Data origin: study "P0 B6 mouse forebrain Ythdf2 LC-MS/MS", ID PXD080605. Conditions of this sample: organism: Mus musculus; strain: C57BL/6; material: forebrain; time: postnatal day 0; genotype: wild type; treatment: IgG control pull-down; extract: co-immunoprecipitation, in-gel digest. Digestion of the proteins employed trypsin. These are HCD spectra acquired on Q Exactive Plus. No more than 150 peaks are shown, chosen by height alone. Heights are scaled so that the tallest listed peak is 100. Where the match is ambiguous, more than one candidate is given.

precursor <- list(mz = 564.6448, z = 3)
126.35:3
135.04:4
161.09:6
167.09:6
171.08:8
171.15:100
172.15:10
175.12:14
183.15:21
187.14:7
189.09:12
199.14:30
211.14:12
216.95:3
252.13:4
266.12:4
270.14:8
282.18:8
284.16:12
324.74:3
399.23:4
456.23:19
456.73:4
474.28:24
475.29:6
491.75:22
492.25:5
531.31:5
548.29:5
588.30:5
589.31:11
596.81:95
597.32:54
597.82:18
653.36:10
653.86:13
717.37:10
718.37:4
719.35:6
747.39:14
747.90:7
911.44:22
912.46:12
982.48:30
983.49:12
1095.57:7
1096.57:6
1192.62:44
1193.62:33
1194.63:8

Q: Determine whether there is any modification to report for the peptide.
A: Yes - carbamidomethylation on H9.

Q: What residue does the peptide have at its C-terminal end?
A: R = arginine.

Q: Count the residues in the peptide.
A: Residue count: 14.

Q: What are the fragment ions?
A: y1 175.12, y3 474.28, y4 589.31, y5 717.37, y6 911.44, y6++ 456.23, y7 982.48, y7++ 491.75, y8 1095.57, y8++ 548.29, y9 1192.62, y9++ 596.81, y12++ 747.39, b2 199.14, y9-NH3++ 588.30, a2 171.15, int(ST-CO) 161.09, int(ST-H2O) 171.08, int(LP-CO) 183.15, int(ST) 189.09, int(LP) 211.14, int(AH[Carbamidomethyl]) 266.12, int(PIA) 282.18, int(STLP) 399.23, int(PIAH[Carbamidomethyl]QD) 719.35, a2 M+1 172.15, y6++ M+1 456.73, y3 M+1 475.29, y7++ M+1 492.25, y9++ M+1 597.32, y9++ M+2 597.82, y5 M+1 718.37, y12++ M+1 747.90, y7 M+1 983.49, y8 M+1 1096.57, y9 M+1 1193.62, y9 M+2 1194.63

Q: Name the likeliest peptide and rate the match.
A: VVSTLPIAH[Carbamidomethyl]QDWLR
Confidence in the match: 90%

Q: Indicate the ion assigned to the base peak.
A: The ion observed at m/z 171.15 is a2. It represents the first 2 residues (VV), charge 1+, minus CO.

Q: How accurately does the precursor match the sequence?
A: With a calculated m/z of 564.6458, the error comes to -1.7 ppm.

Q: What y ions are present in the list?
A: y1, y3, y4, y5, y6, y7, y8, y9 and y12.